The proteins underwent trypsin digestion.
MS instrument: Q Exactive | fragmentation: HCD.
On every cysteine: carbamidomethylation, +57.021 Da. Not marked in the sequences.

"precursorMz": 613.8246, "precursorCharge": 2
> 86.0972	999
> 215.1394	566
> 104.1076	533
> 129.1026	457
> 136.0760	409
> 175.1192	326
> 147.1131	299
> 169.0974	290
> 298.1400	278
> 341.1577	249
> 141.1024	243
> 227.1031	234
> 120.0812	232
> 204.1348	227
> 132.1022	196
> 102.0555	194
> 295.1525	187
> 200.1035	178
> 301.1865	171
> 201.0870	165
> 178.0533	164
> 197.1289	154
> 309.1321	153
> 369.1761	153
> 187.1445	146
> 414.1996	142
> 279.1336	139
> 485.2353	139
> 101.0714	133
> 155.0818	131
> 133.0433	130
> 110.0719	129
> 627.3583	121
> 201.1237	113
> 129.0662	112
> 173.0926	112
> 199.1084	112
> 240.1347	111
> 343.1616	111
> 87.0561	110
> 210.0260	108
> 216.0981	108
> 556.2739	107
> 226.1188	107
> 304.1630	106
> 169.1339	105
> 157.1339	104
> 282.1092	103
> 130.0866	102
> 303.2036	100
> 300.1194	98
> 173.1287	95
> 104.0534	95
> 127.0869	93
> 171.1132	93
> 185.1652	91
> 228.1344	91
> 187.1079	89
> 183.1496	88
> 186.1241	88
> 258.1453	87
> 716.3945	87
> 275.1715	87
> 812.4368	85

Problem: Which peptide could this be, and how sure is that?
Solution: APEAAAAEAAAVGK, 0.99

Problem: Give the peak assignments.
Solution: 102.06 = E immonium; 129.10 = y1-H2O; 130.09 = y1-NH3; 141.10 = a2; 147.11 = y1; 169.10 = b2; 186.12 = y2-H2O; 187.11 = y2-NH3; 204.13 = y2; 298.14 = b3; 303.20 = y3; 369.18 = b4; 716.39 = y8

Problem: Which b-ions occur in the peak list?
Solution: b2, b3 and b4.

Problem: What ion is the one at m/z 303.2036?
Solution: m/z 303.2036, ion y3, the last 3 residues (VGK), charge 1+.

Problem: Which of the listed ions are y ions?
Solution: y1, y2, y3 and y8.